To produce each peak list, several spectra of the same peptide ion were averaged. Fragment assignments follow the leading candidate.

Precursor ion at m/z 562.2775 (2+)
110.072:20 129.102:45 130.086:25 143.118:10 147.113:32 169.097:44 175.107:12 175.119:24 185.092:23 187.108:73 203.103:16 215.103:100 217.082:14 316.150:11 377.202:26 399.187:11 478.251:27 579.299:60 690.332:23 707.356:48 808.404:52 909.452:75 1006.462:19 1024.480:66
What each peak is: y1-18 at 129.102 | y1-17 at 130.086 | y1 at 147.113 | internal-TT-28 at 175.107 | internal-TT-18 at 185.092 | a2 at 187.108 | internal-TT at 203.103 | b2 at 215.103 | internal-DT at 217.082 | b3 at 316.150 | y3 at 377.202 | b4-18 at 399.187 | y4 at 478.251 | y5 at 579.299 | y6-17 at 690.332 | y6 at 707.356 | y7 at 808.404 | y8 at 909.452 | y9-18 at 1006.462 | y9 at 1024.480
Proposed sequence: VDTTQTTTEK (0.99)
Mods: none
Intensity explained: 89%
Species: Escherichia coli

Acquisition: Biological source: Escherichia coli. Peptide fragmentation: HCD.